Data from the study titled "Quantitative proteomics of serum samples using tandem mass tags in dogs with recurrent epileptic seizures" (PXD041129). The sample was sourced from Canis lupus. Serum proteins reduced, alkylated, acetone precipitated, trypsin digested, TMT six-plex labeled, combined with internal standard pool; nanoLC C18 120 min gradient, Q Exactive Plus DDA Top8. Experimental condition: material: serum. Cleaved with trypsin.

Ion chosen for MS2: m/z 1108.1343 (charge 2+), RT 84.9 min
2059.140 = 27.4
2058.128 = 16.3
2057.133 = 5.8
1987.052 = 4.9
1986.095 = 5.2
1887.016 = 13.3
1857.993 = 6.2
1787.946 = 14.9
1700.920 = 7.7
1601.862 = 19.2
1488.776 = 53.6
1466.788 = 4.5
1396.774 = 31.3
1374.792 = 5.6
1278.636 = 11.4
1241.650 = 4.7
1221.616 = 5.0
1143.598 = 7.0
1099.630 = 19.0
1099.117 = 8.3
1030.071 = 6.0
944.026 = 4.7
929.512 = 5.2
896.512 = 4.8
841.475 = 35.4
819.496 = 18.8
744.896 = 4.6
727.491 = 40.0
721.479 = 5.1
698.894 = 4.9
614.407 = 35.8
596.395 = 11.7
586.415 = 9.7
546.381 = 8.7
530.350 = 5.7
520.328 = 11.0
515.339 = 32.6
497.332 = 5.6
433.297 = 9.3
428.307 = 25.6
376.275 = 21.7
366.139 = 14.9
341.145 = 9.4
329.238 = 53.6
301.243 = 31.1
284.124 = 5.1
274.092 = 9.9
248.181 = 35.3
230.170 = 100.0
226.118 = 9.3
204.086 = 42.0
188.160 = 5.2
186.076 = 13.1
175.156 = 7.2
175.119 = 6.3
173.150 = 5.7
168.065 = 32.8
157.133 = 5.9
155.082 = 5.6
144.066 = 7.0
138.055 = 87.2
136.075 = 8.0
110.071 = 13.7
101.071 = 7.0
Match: (+229.16)-VVSVLPIGHQDWLSGK(+229.16), carrying a sodium ion in place of a proton (+21.982 Da) at an undetermined site, 90%
Precursor neutral mass: 2214.254 Da
Ion assignments: 101.071: Imm-Q, 110.071: Imm-H, 230.170: cleaved tag, 301.243: a1, 329.238: b1, 376.275: y1, 428.307: b2, 433.297: y2, 497.332: b3-H2O, 515.339: b3, 520.328: y3, 586.415: a4, 596.395: b4-H2O, 614.407: b4, 698.894: b11^2+, 727.491: b5, 744.896: y11^2+, 819.496: y5, 944.026: y15^2+, 1221.616: y8, 1278.636: y9, 1396.774: b11, 1488.776: y11, 1601.862: y12, 1700.920: y13, 1787.946: y14, 1887.016: y15